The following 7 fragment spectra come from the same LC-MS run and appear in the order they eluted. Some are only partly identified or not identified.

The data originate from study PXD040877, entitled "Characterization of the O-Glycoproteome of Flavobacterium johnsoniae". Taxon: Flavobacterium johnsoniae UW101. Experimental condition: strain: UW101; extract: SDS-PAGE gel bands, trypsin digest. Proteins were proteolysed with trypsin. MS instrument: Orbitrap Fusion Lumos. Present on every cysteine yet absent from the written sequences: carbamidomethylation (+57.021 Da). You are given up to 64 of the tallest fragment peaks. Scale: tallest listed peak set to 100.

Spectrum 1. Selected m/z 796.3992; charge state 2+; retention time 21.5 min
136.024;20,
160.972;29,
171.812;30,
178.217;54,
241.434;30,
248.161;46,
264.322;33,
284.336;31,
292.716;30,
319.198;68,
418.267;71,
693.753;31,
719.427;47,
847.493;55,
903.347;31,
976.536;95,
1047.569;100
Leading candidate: GTGNNTAEQTTVVATK
Posterior probability: 90%
Runners-up: none close
Molecular formula: C64H110N20O27
Matched intensity: 60%
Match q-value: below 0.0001
Taxon: Flavobacterium johnsoniae
Order not fixed by the main ion series: G1-T6, T10-V12, T15-K16
Marked peaks: y2 +TK at 248.161, y3 +A at 319.198, y4 +V at 418.267, y7 +TTV at 719.427, y8 +Q at 847.493, y9 +E at 976.536, y10 +A at 1047.569

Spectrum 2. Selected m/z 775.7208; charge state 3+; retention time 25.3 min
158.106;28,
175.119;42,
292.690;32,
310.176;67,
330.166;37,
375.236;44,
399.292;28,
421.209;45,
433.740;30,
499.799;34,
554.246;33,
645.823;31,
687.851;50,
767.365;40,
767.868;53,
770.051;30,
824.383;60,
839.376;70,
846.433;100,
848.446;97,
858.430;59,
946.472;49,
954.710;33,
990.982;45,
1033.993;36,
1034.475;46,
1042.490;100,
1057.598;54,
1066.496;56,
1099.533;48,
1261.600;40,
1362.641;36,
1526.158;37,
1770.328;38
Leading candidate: KIGATINHETGHNLGLDDEYK
Posterior probability: 90%
Runners-up: none close
Molecular formula: C100H157N29O35
Matched intensity: 27%
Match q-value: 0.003
Taxon: Flavobacterium johnsoniae
Order not fixed by the main ion series: K1-I2, G3-I6, N7-H12, N13-L14, G15-D17, D18-E19, Y20-K21
Marked peaks: y2 +YK at 310.176, y4 +DE at 554.246, y7 +GLD at 839.376, y9 +NL at 1066.496, y19 2+ at 1042.490, b6 2+ at 292.690, y3-H2O at 421.209, p-NH3 3+ at 770.051

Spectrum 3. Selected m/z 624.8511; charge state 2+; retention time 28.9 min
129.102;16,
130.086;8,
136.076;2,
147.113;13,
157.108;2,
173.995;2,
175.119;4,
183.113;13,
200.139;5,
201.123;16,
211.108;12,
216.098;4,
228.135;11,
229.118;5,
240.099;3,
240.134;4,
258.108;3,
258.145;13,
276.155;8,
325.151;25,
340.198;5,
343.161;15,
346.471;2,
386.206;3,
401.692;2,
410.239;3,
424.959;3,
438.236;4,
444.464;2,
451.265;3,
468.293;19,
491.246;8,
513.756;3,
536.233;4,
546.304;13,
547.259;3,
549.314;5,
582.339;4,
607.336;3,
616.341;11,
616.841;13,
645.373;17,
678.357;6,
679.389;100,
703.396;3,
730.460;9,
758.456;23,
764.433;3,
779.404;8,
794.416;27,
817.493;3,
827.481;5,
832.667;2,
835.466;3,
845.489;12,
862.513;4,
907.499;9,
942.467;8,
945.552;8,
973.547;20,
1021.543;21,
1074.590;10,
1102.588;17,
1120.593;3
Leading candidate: RLFEVLSQEK
Posterior probability: 99%
Runners-up: none close
Molecular formula: C56H93N15O17
Matched intensity: 38%
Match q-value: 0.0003
Taxon: Flavobacterium johnsoniae
Order not fixed by the main ion series: R1-E4
Marked peaks: y1 +K at 147.113, y2 +E at 276.155, y4 +SQ at 491.246, y6 +VL at 703.396, b4 at 546.304, b5 +V at 645.373, b6 +L at 758.456, b7 +S at 845.489, b8 +Q at 973.547, b9 +E at 1102.588, y1-H2O at 129.102, y1-NH3 at 130.086, y2-H2O at 258.145, y3-H2O at 386.206, y9-H2O at 1074.590, b7-H2O at 827.481, a6 at 730.460, a7 at 817.493, a8 at 945.552, p-NH3 2+ at 616.341, p-NH3 2+ iso1 at 616.841
Likely also present: ASM[Oxidation]YTEGFAVR/2 at m/z 624.29, with y1 at 175.119, y5 at 549.314, y6 at 678.357, y7 at 779.404, y8 at 942.467

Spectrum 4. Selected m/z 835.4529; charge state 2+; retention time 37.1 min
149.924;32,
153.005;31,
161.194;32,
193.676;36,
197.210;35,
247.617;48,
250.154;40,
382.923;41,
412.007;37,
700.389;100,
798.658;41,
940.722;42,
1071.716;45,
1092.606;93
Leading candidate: VAM[Oxidation]LFAALHPEIVDK
Posterior probability: 60%
Runners-up: other (prob. 40%)
Marked peaks: y6 at 700.389, y10 at 1092.606

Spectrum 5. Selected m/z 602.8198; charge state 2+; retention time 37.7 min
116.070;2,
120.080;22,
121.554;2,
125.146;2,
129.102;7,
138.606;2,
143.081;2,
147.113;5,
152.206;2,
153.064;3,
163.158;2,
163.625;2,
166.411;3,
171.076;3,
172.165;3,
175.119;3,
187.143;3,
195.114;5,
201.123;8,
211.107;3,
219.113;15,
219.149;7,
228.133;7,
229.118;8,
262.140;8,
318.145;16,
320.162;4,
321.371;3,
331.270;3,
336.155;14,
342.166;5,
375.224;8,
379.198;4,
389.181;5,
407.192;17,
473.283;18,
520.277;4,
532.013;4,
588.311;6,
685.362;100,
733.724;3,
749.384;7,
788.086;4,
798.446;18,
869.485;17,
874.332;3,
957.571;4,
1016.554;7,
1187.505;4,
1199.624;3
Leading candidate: STFALPDLQGR
Posterior probability: 99%
Runners-up: none close
Molecular formula: C53H85N15O17
Matched intensity: 70%
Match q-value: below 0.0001
Taxon: Flavobacterium johnsoniae
Order not fixed by the main ion series: S1-T2, L8-G10
Marked peaks: y1 +R at 175.119, y4 +LQG at 473.283, y5 +D at 588.311, y6 +P at 685.362, y7 +L at 798.446, y8 +A at 869.485, y9 +F at 1016.554, b3 +STF at 336.155, b4 +A at 407.192, b5 +L at 520.277, b2-H2O at 171.076, b3-H2O at 318.145, b4-H2O at 389.181, a4 at 379.198, DL-CO internal at 201.123, FA internal at 219.113, DL internal at 229.118, TFA internal at 320.162, imm F at 120.080

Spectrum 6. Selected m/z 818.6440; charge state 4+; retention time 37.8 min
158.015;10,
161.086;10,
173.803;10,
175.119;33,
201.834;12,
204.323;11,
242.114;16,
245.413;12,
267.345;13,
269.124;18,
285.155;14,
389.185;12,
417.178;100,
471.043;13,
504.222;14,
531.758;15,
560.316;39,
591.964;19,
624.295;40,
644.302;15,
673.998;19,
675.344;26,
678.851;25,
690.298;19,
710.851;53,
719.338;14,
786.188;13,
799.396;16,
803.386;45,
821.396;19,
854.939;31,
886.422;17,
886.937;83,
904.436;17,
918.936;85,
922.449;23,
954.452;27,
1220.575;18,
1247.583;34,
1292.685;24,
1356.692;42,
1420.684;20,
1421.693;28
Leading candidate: EPASHWITGTQGVAPGFDPLQM[Oxidation]M[Oxidation]IDEAGKR
Posterior probability: 90%
Runners-up: none close
Molecular formula: C142H219N39O46S2
Matched intensity: 72%
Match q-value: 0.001
Taxon: Flavobacterium johnsoniae
Order not fixed by the main ion series: E1-I7, G9-V13, P15-D18, P19-I24, E26-K29
Marked peaks: y1 +R at 175.119, y5 at 560.316, y6 +D at 675.344, y12 at 1420.684, y12 2+ at 710.851, y16 2+ at 918.936, y17 2+ +A at 954.452, b7 at 821.396, b8 +T at 922.449, y12-CH4SO at 1356.692, y12-CH4SO 2+ at 678.851, y16-CH4SO 2+ at 886.937, b5-H2O at 504.222, b6-H2O at 690.298, b7-H2O at 803.386, b8-H2O at 904.436, b10-H2O 2+ at 531.758, b12-H2O at 1247.583, b12-H2O 2+ at 624.295, QGV internal at 285.155, LQM[Oxidation] internal at 389.185, PGFD internal at 417.178, y12 iso1 at 1421.693

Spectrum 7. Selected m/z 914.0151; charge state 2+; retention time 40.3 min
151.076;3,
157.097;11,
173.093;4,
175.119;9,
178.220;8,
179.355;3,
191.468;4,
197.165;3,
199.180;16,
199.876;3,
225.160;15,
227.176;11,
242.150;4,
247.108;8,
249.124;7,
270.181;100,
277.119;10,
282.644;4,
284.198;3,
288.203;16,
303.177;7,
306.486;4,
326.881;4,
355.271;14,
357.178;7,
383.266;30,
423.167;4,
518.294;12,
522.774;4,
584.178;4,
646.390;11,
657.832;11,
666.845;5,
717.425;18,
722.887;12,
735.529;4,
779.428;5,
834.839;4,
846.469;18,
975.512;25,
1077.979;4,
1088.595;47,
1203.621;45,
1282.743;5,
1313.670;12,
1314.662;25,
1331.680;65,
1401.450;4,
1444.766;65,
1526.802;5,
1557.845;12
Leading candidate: GVLIIQDLEEAKTELR
Posterior probability: 99%
Runners-up: none close
Molecular formula: C80H139N21O27
Matched intensity: 82%
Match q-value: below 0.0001
Taxon: Flavobacterium johnsoniae
Order not fixed by the main ion series: G1-V2, T13-E14
Marked peaks: y1 +R at 175.119, y2 +L at 288.203, y4 +TE at 518.294, y5 +K at 646.390, y6 +A at 717.425, y7 +E at 846.469, y8 +E at 975.512, y9 +L at 1088.595, y10 +D at 1203.621, y11 +Q at 1331.680, y12 +I at 1444.766, y12 2+ at 722.887, y13 +I at 1557.845, y13 2+ at 779.428, b2 +GV at 157.097, b3 +L at 270.181, b4 +I at 383.266, y11-H2O at 1313.670, y11-NH3 at 1314.662, y11-NH3 2+ at 657.832, a4 at 355.271, LI-CO internal at 199.180, LI internal at 227.176, IQ internal at 242.150, IQD internal at 357.178